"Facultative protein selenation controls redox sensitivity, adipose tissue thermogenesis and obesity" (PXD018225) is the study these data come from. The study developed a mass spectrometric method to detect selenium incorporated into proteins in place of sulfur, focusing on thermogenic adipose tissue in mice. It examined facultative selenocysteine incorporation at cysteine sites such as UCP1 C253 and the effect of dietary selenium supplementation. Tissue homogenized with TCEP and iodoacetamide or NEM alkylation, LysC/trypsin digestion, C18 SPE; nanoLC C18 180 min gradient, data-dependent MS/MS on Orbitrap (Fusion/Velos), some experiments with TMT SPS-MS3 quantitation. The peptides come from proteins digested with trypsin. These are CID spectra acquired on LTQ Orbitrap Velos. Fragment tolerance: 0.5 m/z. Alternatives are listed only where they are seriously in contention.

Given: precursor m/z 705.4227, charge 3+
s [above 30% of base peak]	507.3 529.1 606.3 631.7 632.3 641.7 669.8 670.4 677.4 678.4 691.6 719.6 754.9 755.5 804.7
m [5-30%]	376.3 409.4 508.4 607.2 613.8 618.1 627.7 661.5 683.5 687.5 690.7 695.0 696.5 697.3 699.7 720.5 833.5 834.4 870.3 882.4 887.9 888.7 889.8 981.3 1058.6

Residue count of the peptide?
16 residues long.

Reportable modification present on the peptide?
Yes. On the peptide: a TMT 6/10/11-plex tag on the N-terminus and a TMT 6/10/11-plex tag on K16.

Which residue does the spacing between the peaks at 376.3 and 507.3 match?
With a residue mass of 131.0, methionine (M) matches the gap of 131.0.

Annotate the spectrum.
y1 376.3, y2 507.3, y2 M+1 508.4, y3 606.3, y3 M+1 607.2, b10-H2O++ 632.3, b10++ 641.7, b11++ 669.8, y4 677.4, y4 M+1 678.4, precursor-H2O+++ 699.7, b12++ 719.6, b13++ 754.9, b14++ 804.7, y6 833.5, y6 M+1 834.4, b15++ 870.3, y9 1058.6

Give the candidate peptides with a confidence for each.
1. (+229.16)-RVLVETEGPAGVAVMK(+229.16) (high, 99%)

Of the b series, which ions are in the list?
b10, b11, b12, b13, b14 and b15.

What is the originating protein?
Enoyl-CoA delta isomerase 1, mitochondrial (Eci1, P42125), residues 33 to 48.

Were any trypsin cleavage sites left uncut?
1, after R1.